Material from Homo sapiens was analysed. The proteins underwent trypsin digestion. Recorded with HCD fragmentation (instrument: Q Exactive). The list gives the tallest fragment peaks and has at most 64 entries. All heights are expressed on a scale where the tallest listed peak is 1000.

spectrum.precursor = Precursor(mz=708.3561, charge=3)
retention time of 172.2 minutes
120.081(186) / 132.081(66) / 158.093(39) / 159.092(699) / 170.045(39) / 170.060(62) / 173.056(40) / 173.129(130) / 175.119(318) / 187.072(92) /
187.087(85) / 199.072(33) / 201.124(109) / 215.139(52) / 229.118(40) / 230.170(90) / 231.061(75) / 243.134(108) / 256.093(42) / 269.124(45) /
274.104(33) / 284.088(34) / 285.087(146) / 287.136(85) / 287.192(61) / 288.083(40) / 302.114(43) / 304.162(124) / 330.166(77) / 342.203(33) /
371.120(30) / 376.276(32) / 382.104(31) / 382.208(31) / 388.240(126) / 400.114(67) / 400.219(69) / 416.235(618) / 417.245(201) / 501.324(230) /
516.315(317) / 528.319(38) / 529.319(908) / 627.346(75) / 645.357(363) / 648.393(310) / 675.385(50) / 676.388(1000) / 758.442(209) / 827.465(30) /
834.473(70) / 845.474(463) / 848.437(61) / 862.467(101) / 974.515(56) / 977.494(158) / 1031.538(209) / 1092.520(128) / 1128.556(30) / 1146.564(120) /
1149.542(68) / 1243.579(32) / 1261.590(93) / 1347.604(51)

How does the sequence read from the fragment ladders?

The precursor is at m/z 708.3561, its charge is 3+, and its neutral mass is 2122.046 Da.

Starting from water plus a proton (19.018), the y series reads from the C-terminus:
y1 175.119: +156.101 = R
y2 304.162: +129.043 = E
y3 417.245: +113.083 = L/I
y4 516.315: +99.070 = V
y5 645.357: +129.042 = E
y6 758.442: +113.085 = L/I
y7 845.474: +87.032 = S
y8 974.515: +129.041 = E
y9 1031.538: +57.023 = G
y10 1146.564: +115.026 = D
y11 1261.590: +115.026 = D
Going from the last y ion to the whole peptide (MH+): 861.46 = a stretch of undetermined residues

Starting from a proton (1.007), the b series reads from the N-terminus:
b1 287.192: +286.185 = G with the terminal +229.16
b2 416.235: +129.043 = E
b3 529.319: +113.084 = L/I
b4 676.388: +147.069 = F
b5 862.467: +186.079 = W
b6 977.494: +115.027 = D
b7 1092.520: +115.026 = D
b8 1149.542: +57.022 = G

The matching peptide is [+229.1629]-GELFWDDGESLEVLER; 2122.042 Da is its calculated mass. Caveat: nothing in these steps tells L from I.

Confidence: 0.99
Peak labels: 676.388 = b4 | 529.319 = b3 | 159.092 = imm(W) | 416.235 = b2 | 845.474 = y7 | 645.357 = y5 | 175.119 = y1 | 516.315 = y4 | 648.393 = a4 | 501.324 = a3 | 758.442 = y6 | 1031.538 = y9 | 417.245 = y3 | 120.081 = imm(F) | 977.494 = b6 | 173.129 = int(SL-28) | 1092.520 = b7 | 388.240 = a2 | 304.162 = y2 | 1146.564 = y10 | 201.124 = int(SL) | 243.134 = int(EL) | 862.467 = b5 | 1261.590 = y11 | 187.072 = int(GE) | 230.170 = tag ion | 287.136 = y2-17 | 330.166 = int(ESL) | 231.061 = int(DD) | 627.346 = y5-18 | 834.473 = a5 | 400.219 = y3-17 | 1149.542 = b8 | 287.192 = b1 | 974.515 = y8 | 215.139 = int(EL-28) | 1347.604 = b10-18 | 302.114 = int(WD) | 256.093 = int(GES-18) | 173.056 = int(DG) | 229.118 = int(EV) | 288.083 = int(DDG) | 158.093 = y1-17 | 274.104 = int(GES) | 342.203 = int(LEV) | 1243.579 = y11-18 | 827.465 = y7-18 | 1128.556 = y10-18